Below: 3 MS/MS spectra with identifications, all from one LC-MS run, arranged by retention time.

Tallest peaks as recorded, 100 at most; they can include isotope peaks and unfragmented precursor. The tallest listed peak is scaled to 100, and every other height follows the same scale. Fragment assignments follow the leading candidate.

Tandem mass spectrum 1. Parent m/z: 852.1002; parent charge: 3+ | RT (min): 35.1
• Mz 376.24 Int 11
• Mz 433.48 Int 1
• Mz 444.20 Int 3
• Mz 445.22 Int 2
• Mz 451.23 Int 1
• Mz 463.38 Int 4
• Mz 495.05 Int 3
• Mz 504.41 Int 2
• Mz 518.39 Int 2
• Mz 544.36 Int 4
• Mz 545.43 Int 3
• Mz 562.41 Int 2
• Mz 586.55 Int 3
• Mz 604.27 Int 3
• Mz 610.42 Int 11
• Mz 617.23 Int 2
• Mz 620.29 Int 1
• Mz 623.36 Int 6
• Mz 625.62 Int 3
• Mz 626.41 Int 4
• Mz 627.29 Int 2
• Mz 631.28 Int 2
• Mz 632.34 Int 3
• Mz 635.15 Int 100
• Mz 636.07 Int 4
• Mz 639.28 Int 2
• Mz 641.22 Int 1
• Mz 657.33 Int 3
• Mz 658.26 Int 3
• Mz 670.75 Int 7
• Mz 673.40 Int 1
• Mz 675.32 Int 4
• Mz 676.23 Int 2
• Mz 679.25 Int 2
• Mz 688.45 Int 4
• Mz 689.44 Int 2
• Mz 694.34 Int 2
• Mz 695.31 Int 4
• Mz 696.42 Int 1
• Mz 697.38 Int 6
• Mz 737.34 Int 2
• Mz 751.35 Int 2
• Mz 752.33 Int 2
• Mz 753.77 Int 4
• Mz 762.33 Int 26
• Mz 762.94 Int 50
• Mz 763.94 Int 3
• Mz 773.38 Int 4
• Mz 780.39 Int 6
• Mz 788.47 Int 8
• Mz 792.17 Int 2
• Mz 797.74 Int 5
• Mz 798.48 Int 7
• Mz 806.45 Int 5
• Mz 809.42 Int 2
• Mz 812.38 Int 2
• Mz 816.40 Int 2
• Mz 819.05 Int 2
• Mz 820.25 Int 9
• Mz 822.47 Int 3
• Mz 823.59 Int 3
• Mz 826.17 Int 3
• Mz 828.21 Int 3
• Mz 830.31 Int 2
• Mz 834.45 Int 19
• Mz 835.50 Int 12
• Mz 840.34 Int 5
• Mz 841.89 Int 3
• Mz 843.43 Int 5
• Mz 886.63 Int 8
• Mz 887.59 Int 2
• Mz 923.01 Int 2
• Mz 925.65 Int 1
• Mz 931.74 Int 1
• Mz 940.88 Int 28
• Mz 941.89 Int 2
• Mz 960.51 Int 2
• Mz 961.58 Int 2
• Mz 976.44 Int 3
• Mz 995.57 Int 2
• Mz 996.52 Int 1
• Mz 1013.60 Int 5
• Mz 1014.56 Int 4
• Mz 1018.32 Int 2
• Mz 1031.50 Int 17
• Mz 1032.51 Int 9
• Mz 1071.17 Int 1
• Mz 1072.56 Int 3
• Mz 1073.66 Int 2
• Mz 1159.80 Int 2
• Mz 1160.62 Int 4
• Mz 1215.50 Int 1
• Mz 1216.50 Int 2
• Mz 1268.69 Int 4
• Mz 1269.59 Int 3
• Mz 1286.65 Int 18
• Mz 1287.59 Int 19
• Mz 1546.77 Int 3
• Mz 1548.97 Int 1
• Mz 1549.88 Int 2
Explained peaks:
m/z 376.24: y1
m/z 688.45: y5
m/z 886.63: y7
m/z 762.33: y14++
m/z 940.88: y18++
m/z 604.27: b6
m/z 675.32: b7
m/z 1031.50: b11
m/z 1286.65: b14
m/z 657.33: b7-H2O
m/z 635.15: y11++ or b14-H2O++
m/z 676.23: b7 iso1
m/z 689.44: y5 iso1
m/z 887.59: y7 iso1
m/z 1032.51: b11 iso1
Peptide: AQTSTDAPTSAPSAPPSTPTPSAGK(tmt)
Est. probability: 0.99
Molecular formula: C105[13C]4H177N28[15N]O41; Explained intensity: 41%; Residues the ladder does not order: A1-D6, P8-A11, P12-A14, P15-T18, P19-T20, P21-G24

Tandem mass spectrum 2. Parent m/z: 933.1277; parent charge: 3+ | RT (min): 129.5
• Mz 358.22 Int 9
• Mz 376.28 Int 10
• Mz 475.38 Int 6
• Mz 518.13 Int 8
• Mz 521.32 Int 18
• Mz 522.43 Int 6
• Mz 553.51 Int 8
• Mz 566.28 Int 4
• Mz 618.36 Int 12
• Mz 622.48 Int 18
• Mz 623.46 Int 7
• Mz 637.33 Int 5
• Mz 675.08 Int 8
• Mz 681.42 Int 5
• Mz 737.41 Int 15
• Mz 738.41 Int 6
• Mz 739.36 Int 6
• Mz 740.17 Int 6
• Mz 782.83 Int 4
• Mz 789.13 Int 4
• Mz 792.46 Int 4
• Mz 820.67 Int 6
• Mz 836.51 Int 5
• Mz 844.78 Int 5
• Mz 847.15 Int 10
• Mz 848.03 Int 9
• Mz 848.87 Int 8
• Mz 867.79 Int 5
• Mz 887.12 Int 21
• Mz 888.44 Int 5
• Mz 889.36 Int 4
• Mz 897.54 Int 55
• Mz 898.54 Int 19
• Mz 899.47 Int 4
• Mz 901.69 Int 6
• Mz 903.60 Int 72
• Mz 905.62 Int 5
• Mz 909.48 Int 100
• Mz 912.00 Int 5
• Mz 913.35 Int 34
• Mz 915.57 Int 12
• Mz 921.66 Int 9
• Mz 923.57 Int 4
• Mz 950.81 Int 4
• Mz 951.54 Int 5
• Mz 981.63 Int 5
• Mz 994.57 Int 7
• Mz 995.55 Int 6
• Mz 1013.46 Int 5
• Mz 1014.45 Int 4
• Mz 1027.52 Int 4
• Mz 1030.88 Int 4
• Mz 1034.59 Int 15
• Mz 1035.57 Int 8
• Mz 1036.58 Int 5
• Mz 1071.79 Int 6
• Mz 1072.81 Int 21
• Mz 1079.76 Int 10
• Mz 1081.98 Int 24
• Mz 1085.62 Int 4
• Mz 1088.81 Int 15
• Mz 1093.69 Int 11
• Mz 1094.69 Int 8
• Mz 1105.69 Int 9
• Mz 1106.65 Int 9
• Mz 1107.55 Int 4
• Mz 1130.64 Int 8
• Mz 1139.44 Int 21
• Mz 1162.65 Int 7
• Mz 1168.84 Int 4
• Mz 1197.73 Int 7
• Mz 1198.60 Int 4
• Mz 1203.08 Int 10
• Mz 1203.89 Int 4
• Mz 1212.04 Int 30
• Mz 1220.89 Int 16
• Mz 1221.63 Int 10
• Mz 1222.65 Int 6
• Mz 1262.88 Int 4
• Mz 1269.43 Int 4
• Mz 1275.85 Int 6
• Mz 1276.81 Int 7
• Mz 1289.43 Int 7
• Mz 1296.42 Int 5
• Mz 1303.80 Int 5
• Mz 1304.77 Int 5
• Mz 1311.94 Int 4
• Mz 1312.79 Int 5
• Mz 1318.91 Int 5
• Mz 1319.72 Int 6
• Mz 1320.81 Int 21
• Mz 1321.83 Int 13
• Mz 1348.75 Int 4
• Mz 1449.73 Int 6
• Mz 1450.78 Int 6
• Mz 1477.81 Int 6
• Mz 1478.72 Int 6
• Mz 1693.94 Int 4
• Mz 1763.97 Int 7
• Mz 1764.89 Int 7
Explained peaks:
m/z 376.28: y1
m/z 475.38: y2
m/z 622.48: y3
m/z 737.41: y4
m/z 897.54: y5
m/z 1034.59: y6
m/z 1105.69: y7
m/z 553.51: y7++
m/z 1348.75: y9
m/z 675.08: y9++
m/z 1477.81: y10
m/z 789.13: y11++
m/z 981.63: y15++
m/z 1139.44: y17++
m/z 1220.89: y18++
m/z 358.22: b1
m/z 521.32: b2
m/z 618.36: b3
m/z 836.51: b4
m/z 994.57: b6
m/z 1093.69: b7
m/z 1221.63: b8
m/z 1320.81: b9
m/z 1449.73: b10
m/z 847.15: b12++
m/z 1763.97: b13
m/z 1088.81: b16++
m/z 1212.04: b18++
m/z 1079.76: b16-H2O++
m/z 522.43: b2 iso1
m/z 623.46: y3 iso1
m/z 738.41: y4 iso1
m/z 898.54: y5 iso1
m/z 995.55: b6 iso1
m/z 1035.57: y6 iso1
m/z 1094.69: b7 iso1
m/z 1222.65: b8 iso1
m/z 1321.83: b9 iso1
m/z 1450.78: b10 iso1
m/z 1478.72: y10 iso1
m/z 1764.89: b13 iso1
Peptide: (tmt)-QYPW(diox)GTVQVENEAHC(cam)DFVK(tmt)
Est. probability: 0.90
Molecular formula: C119[13C]8H187N29[15N]2O38S; Explained intensity: 46%; Residues the ladder does not order: G5-T6, N11-E12

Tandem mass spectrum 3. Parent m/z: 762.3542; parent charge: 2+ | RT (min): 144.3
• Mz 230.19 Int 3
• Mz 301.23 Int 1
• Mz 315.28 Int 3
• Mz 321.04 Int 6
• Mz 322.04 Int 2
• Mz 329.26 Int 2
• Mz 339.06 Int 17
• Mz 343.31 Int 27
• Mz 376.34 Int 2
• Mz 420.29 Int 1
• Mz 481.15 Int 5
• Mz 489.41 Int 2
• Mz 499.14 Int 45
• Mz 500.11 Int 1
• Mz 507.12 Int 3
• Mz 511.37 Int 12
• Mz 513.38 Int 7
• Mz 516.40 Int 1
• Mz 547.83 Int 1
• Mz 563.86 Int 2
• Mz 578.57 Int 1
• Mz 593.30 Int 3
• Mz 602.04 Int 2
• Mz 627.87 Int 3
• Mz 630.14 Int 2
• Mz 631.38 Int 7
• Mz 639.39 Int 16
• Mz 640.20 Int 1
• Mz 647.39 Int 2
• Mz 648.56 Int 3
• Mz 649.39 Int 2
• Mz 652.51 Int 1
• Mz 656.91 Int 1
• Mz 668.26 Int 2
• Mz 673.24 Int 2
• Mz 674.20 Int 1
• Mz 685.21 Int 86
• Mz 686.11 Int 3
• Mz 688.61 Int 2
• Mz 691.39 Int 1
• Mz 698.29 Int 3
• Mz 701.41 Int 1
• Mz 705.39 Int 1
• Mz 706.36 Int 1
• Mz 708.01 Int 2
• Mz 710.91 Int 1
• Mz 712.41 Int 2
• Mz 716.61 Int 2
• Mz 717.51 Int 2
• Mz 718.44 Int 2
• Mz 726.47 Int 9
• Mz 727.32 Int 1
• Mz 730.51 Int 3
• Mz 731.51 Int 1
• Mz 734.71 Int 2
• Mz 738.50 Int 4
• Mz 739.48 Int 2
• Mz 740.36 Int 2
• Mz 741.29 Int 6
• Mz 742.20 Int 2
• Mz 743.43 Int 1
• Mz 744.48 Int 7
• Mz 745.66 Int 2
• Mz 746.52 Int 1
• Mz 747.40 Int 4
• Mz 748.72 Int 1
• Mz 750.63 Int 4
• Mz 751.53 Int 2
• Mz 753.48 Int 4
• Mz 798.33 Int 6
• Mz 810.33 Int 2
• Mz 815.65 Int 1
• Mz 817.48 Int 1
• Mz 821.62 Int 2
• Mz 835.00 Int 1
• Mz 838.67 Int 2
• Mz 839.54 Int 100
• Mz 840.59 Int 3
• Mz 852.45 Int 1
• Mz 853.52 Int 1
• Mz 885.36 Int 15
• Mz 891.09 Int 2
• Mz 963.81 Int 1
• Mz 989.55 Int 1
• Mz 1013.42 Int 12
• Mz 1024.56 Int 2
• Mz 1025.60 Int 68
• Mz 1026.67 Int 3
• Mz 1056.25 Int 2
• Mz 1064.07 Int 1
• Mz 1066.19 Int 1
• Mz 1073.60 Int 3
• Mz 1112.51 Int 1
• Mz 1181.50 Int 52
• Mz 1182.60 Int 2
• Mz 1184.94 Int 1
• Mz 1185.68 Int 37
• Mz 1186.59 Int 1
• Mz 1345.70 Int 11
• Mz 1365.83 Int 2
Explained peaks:
m/z 339.06: y2
m/z 499.14: y3
m/z 685.21: y4
m/z 798.33: y5
m/z 885.36: y6
m/z 1013.42: y7
m/z 1181.50: y9
m/z 343.31: b1
m/z 511.37: b3
m/z 639.39: b4
m/z 726.47: b5
m/z 839.54: b6
m/z 1025.60: b7
m/z 1185.68: b8
m/z 1345.70: b9
m/z 321.04: y2-H2O
m/z 481.15: y3-H2O
m/z 315.28: a1
m/z 753.48: prec-H2O++
m/z 500.11: y3 iso1
m/z 640.20: b4 iso1
m/z 686.11: y4 iso1
m/z 727.32: b5 iso1
m/z 840.59: b6 iso1
m/z 1026.67: b7 iso1
m/z 1182.60: y9 iso1
m/z 1186.59: b8 iso1
Peptide: (tmt)-LPAQSIWC(cam)C(cam)C(cam)
Est. probability: 0.99
Molecular formula: C62[13C]4H103N16[15N]O18S3; Explained intensity: 78%; Residues the ladder does not order: P2-A3

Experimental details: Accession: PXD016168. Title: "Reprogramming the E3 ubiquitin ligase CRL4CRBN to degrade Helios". Sample source (organism): Homo sapiens. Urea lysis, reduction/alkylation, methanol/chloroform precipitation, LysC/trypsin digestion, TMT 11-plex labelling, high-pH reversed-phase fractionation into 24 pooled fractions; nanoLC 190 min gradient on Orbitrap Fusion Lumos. The sample: run type: fraction series; strain: Jurkat; material: cells; health: T-cell acute lymphoblastic leukemia cell line; time: 4 hours; tmt channels: vehicle (DMSO) x3, ALV1 1 µM, ALV2 1 µM; fraction: 8. Digest: trypsin. Instrument and fragmentation method: Orbitrap Fusion Lumos, CID. Expect fragment mass errors of up to 0.5 m/z.